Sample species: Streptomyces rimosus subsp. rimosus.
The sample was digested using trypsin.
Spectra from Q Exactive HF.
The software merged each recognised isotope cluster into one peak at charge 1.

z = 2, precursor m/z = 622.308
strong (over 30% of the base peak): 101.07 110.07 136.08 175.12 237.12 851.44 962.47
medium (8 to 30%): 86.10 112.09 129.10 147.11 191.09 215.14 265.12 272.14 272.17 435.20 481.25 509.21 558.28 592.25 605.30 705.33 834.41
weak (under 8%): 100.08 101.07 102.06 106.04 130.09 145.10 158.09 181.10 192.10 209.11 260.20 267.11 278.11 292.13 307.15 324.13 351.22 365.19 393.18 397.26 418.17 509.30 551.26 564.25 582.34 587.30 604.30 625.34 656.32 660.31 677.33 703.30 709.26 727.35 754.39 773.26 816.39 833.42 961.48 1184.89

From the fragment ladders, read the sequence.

Given a precursor m/z of 622.308 and a charge of 2+, the neutral mass equals 1242.601 Da.

y ions: C-terminus first, starting mass water plus a proton (19.018):
y1 147.11: +128.09 = K
y2 260.20: +113.09 = L/I
y3 397.26: +137.06 = H
y5 625.34: +228.08 = a gap consistent with M + P, or N + N
y6 754.39: +129.05 = E
y7 851.44: +97.05 = P
Remaining mass between the last y ion and MH+: 392.17 = an open gap

From the N-terminus, the b series, with one proton (1.007) as its origin:
b2 265.12: +264.11 = a gap consistent with T + Y
b3 393.18: +128.06 = Q

These steps get as far as [gap 264.11]QPE[gap 228.08]HLK, leaving the gaps open. Read L as L or I.

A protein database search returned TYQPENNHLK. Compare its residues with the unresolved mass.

Gap 264.11 -> TY (264.111)
Gap 228.08 -> NN (228.086)
Calculated mass 1242.599 Da; observed 1242.601 Da.

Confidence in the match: 0.99
Peak assignments: 86.10 = immonium L/I, 101.07 = immonium Q, 102.06 = immonium E, 110.07 = immonium H, 129.10 = y1-H2O, 130.09 = y1-NH3, 136.08 = immonium Y, 147.11 = y1, 237.12 = a2, 260.20 = y2, 265.12 = b2, 292.13 = int(YQ), 365.19 = a3, 393.18 = b3, 397.26 = y3, 481.25 = y8-H2O^2, 592.25 = int(PENNH), 625.34 = y5, 705.33 = int(PENNHL), 754.39 = y6, 833.42 = y7-H2O, 834.41 = y7-NH3, 851.44 = y7, 961.48 = y8-H2O, 962.47 = y8-NH3